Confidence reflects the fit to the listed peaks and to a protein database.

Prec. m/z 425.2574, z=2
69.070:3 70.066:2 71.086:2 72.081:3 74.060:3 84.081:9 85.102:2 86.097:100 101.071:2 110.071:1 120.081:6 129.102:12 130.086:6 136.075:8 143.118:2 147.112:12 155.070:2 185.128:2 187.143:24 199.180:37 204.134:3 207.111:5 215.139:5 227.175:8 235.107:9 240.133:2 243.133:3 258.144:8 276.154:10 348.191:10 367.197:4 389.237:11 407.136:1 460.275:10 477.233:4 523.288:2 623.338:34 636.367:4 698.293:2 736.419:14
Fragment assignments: y1 +K at 147.112 | y2 +E at 276.154 | y3 +L at 389.237 | y4 +A at 460.275 | y5 +Y at 623.338 | y6 +L at 736.419 | b2 +IL at 227.175 | y1-H2O at 129.102 | y1-NH3 at 130.086 | y2-H2O at 258.144 | a2 at 199.180 | int AL at 185.128 | int YA-CO at 207.111 | int LE-CO at 215.139 | int YA at 235.107 | int LE at 243.133 | int LYA at 348.191 | int YALE at 477.233 | imm. K-NH3 at 84.081 | imm. L/I at 86.097 | imm. Y at 136.075
Proposed sequence: ILYALEK (confident)
Molecular formula: C41H68N8O11; Mass error: -0.6 ppm; Bond coverage: 6 of 6; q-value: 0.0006; Precursor neutral mass: 848.500 Da; Order not fixed by the main ion series: none

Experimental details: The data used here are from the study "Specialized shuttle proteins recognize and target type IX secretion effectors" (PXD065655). Taxonomy: Flavobacterium johnsoniae. The sample: strain: CJ1827 (streptomycin-resistant derivative of ATCC 17061); material: cell lysate; medium: Casitone Yeast Extract (CYE); extract: anti-GFP co-immunoprecipitation after DSSO cross-linking. Enzyme used for proteolysis: trypsin. Measurements were performed with Q Exactive Plus as the instrument. The peak lists were processed by MaxQuant, which moves fragments of known charge to their 1+ m/z.